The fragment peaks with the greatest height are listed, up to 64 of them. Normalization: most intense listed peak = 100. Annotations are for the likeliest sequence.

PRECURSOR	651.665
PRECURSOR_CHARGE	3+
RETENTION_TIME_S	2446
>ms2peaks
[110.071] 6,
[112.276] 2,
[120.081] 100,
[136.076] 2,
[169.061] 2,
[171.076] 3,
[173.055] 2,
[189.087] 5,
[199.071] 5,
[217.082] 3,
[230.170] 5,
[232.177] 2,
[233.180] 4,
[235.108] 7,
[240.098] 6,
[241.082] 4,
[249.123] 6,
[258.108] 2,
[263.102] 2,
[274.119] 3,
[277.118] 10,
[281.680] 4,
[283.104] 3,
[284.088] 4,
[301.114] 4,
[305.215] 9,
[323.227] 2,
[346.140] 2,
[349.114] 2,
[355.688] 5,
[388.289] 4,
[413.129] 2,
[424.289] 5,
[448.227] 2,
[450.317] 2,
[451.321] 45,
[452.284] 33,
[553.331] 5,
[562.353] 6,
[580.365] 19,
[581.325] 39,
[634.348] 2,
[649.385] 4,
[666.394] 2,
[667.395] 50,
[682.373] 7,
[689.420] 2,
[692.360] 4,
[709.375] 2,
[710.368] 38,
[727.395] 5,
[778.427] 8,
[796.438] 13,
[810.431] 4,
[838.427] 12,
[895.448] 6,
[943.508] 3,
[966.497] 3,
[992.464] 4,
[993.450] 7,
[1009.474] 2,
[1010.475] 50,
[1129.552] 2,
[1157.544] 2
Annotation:
imm F	120.081
int(GD)	173.055
int(ES-CO)	189.087
int(ES-H2O)	199.071
int(ES)	217.082
int(DF-CO)	235.108
int(EQ-H2O)	240.098
int(FE-CO)	249.123
int(EQ)	258.108
int(DF)	263.102
int(FE)	277.118
y2-H2O++	281.680
int(QGD)	301.114
whole tag	305.215
a1+	424.289
y1+	451.321
b1+	452.284
a2+	553.331
y2-H2O+	562.353
y2+	580.365
b2+	581.325
y3-H2O+	649.385
y3+	667.395
a3+	682.373
b3-H2O+	692.360
b3+	710.368
y4-H2O+	778.427
y4+	796.438
a4+	810.431
b4+	838.427
b5+	895.448
y5+	943.508
b6-H2O+	992.464
b6-NH3+	993.450
b6+	1010.475
a7+	1129.552
b7+	1157.544
Match: [TMTpro]-FEEQGDFESEK[TMTpro]
Est. probability: 99%
Chemical formula: C74[13C]14H131N15[15N]4O30
Calculated monoisotopic mass: 1951.9660 Da
Source protein: Oxysterol-binding protein-related protein 8 (OSBPL8, Q9BZF1)
Residues: 675-685
Organism: Homo sapiens
Neutral mass: 1951.973 Da

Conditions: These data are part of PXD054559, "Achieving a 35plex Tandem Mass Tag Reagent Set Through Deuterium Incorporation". The analysed material came from Homo sapiens. Sample conditions: material: cells. Digestion protease: trypsin. Fragmentation technique: HCD.